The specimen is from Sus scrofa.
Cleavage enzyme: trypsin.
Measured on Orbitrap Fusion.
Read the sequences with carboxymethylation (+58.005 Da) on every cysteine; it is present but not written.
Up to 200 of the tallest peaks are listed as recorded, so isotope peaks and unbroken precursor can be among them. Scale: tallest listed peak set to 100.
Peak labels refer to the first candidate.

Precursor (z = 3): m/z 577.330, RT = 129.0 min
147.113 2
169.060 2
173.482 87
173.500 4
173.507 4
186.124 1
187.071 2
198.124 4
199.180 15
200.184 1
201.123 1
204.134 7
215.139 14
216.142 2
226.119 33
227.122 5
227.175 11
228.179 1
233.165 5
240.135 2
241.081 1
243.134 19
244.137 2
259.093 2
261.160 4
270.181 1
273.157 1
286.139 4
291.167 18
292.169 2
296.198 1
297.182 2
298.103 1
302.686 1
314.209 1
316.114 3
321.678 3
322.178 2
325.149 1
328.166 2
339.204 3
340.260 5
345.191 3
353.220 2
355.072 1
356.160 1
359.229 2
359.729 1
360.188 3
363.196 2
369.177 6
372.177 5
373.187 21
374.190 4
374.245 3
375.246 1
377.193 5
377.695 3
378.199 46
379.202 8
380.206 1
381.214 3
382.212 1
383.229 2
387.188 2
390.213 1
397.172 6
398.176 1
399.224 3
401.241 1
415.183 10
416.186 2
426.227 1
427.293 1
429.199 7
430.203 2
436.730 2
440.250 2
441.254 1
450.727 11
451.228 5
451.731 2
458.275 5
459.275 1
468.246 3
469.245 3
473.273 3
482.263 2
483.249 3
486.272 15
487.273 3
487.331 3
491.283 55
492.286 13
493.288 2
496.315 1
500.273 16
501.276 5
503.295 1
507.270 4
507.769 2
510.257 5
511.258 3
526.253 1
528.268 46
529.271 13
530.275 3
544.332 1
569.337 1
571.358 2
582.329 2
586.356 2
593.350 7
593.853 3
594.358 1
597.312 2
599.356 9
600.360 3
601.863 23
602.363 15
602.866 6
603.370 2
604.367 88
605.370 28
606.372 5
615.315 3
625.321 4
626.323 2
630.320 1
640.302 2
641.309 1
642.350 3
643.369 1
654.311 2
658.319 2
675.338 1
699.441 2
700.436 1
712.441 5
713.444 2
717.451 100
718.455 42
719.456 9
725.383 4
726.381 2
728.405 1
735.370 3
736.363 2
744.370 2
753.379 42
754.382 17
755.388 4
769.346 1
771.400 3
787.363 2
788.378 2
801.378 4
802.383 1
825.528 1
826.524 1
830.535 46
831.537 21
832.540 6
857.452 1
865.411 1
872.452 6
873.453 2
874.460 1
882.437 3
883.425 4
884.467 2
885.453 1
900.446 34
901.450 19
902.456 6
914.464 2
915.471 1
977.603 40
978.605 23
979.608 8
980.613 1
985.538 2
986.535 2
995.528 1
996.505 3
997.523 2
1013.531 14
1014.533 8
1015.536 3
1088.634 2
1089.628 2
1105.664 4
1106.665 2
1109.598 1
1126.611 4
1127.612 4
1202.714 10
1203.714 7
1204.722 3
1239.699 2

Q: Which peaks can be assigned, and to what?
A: 147.113 is y1 +K | 204.134 is y2 +G | 291.167 is y3 +S | 378.199 is y4 +S | 491.283 is y5 +I | 604.367 is y6 +L | 302.686 is y6 2+ | 717.451 is y7 +I | 359.229 is y7 2+ | 830.535 is y8 +L | 977.603 is y9 +F | 1105.664 is y10 +Q | 1202.714 is y11 +P | 601.863 is y11 2+ | 243.134 is b2 +IE | 372.177 is b3 +E | 429.199 is b4 +G | 528.268 is b5 +V | 625.321 is b6 +P | 753.379 is b7 +Q | 900.446 is b8 +F | 1013.531 is b9 +L | 1126.611 is b10 +I | 1239.699 is b11 +L | 186.124 is y2-H2O | 273.157 is y3-H2O | 360.188 is y4-H2O | 473.273 is y5-H2O | 586.356 is y6-H2O | 699.441 is y7-H2O | 1088.634 is y10-NH3 | 544.332 is y10-H2O 2+ | 593.350 is y11-NH3 2+ | 510.257 is b5-H2O | 735.370 is b7-H2O | 882.437 is b8-H2O | 883.425 is b8-NH3 | 995.528 is b9-H2O | 996.505 is b9-NH3 | 1109.598 is b10-NH3 | 215.139 is a2 | 500.273 is a5 | 725.383 is a7 | 872.452 is a8 | 985.538 is a9 | 169.060 is int(EG-H2O) | 187.071 is int(EG) | 198.124 is int(PQ-CO) | 199.180 is int(LI-CO) | 201.123 is int(IS) | 226.119 is int(PQ) | 227.175 is int(LI) | 233.165 is int(FL-CO) | 241.081 is int(EE-H2O) | 259.093 is int(EE) | 261.160 is int(FL) | 286.139 is int(EGV) | 296.198 is int(LIS-H2O) | 298.103 is int(EEG-H2O) | 314.209 is int(LIS) | 316.114 is int(EEG) | 340.260 is int(LIL) | 373.187 is int(PQF) | 374.245 is int(FLI) | 401.241 is int(LISS) | 415.183 is int(EEGV) | 427.293 is int(ILIS) | 486.272 is int(PQFL) | 487.331 is int(FLIL) | 599.356 is int(PQFLI) | 712.441 is int(PQFLIL) | 200.184 is int(LI-CO) isotope | 216.142 is a2 isotope | 227.122 is int(PQ) isotope | 228.179 is int(LI) isotope | 244.137 is b2 isotope | 292.169 is y3 isotope | 359.729 is y7 2+ isotope | 374.190 is int(PQF) isotope | 375.246 is int(FLI) isotope | 379.202 is y4 isotope | 380.206 is y4 2nd isotope | 416.186 is int(EEGV) isotope | 430.203 is b4 isotope | 487.273 is int(PQFL) isotope | 492.286 is y5 isotope | 493.288 is y5 2nd isotope | 501.276 is a5 isotope | 511.258 is b5-H2O isotope | 529.271 is b5 isotope | 530.275 is b5 2nd isotope | 593.853 is y11-NH3 2+ isotope | 594.358 is y11-NH3 2+ 2nd isotope | 600.360 is int(PQFLI) isotope | 602.363 is y11 2+ isotope | 602.866 is y11 2+ 2nd isotope | 603.370 is y11 2+ 3rd isotope | 605.370 is y6 isotope | 606.372 is y6 2nd isotope | 626.323 is b6 isotope | 713.444 is int(PQFLIL) isotope | 718.455 is y7 isotope | 719.456 is y7 2nd isotope | 726.381 is a7 isotope | 754.382 is b7 isotope | 755.388 is b7 2nd isotope | 831.537 is y8 isotope | 832.540 is y8 2nd isotope | 873.453 is a8 isotope | 874.460 is a8 2nd isotope | 901.450 is b8 isotope | 902.456 is b8 2nd isotope | 978.605 is y9 isotope | 979.608 is y9 2nd isotope | 980.613 is y9 3rd isotope | 986.535 is a9 isotope | 1014.533 is b9 isotope | 1015.536 is b9 2nd isotope | 1089.628 is y10-NH3 isotope | 1106.665 is y10 isotope | 1127.612 is b10 isotope | 1203.714 is y11 isotope | 1204.722 is y11 2nd isotope

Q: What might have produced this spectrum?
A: IEEGVPQFLILISSGK (confident, 99%)

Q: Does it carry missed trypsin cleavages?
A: No missed sites.